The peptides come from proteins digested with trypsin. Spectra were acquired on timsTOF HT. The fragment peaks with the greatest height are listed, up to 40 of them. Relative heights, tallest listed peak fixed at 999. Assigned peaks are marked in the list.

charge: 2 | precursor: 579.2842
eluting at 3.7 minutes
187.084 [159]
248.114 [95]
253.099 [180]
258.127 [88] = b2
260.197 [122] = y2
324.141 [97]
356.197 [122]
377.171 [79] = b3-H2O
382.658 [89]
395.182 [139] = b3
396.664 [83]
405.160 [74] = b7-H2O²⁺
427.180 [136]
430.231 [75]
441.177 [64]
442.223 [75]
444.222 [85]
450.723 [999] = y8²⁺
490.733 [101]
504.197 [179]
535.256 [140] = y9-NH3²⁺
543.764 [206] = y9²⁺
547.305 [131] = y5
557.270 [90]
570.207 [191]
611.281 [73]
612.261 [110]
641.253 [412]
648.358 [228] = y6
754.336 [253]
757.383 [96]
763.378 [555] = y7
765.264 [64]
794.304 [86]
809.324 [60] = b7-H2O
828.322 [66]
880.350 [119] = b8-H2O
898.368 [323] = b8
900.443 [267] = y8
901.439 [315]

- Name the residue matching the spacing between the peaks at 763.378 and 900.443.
  Gap 137.065: histidine (H), residue mass 137.059.

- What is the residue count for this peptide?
  Residues: 10.

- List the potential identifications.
  AWHDTSEAIK - firm, 99%